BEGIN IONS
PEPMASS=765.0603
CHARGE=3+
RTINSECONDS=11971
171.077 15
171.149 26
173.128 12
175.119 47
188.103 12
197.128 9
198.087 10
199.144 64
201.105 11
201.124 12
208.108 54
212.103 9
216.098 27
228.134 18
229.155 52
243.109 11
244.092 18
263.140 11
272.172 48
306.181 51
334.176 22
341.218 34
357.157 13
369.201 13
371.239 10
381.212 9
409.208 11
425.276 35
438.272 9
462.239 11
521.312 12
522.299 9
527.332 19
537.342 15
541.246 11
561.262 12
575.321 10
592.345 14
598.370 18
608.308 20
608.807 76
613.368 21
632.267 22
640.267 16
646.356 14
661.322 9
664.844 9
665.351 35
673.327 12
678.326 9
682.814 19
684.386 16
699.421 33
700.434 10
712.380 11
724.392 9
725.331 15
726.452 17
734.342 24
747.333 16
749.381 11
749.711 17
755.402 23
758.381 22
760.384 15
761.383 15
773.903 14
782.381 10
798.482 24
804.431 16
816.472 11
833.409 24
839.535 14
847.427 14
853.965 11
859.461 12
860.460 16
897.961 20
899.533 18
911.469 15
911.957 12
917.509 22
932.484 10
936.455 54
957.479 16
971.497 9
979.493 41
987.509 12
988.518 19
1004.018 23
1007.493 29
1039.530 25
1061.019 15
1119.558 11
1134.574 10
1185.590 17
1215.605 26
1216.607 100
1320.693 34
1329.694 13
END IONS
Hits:
1. NTAGQDVALTAEVQQLLGDH[+57.0215]R [40%]
Observed mass: 2292.159 Da
Ions assigned: 175.119: y(1) | 188.103: a(2) | 198.087: b(2)-18 | 216.098: b(2) | 369.201: y(2) | 541.246: y(4) | 712.380: y(12)^2+ | 760.384: y(13)-17^2+ | 804.431: y(14)^2+ | 853.965: y(15)^2+ | 911.469: y(16)^2+ | 971.497: b(10) | 1004.018: y(18)^2+ | 1039.530: y(19)^2+

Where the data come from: Sample details: organism: Synechococcus; treatment: cyanophage infection. The proteins underwent trypsin digestion. Setup: Q Exactive, HCD.